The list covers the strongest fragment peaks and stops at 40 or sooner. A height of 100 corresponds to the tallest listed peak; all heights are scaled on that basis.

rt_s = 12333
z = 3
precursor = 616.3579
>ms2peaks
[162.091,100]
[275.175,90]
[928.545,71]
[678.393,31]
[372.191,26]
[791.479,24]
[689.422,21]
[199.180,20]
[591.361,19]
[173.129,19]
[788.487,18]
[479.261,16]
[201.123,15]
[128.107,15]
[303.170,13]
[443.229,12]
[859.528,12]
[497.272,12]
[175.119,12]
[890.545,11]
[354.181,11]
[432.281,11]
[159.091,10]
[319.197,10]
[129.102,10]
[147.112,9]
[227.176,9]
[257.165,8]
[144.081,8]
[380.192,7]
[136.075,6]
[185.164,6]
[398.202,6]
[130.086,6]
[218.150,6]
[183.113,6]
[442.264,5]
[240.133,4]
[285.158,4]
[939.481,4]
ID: VTWTAPTSIVLSGFLVR
P(correct): 0.90
Mods: none; Molecular formula: C87H139N21O23; Explained intensity: 21%; From protein: Fibronectin (FN1, A0A674GYU0); Residues: 1381-1397; Protein's organism: Taeniopygia guttata
Labelled peaks:
  175.119 y_1
  591.361 y_5
  678.393 y_6
  791.479 y_7
  890.545 y_8
  201.123 b_2
  183.113 b_2-H2O
  173.129 a_2
  159.091 imm W

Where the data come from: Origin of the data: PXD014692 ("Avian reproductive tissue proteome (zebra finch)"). Source organism: Taeniopygia guttata. Enzyme: trypsin. Recorded with HCD fragmentation (instrument: Q Exactive).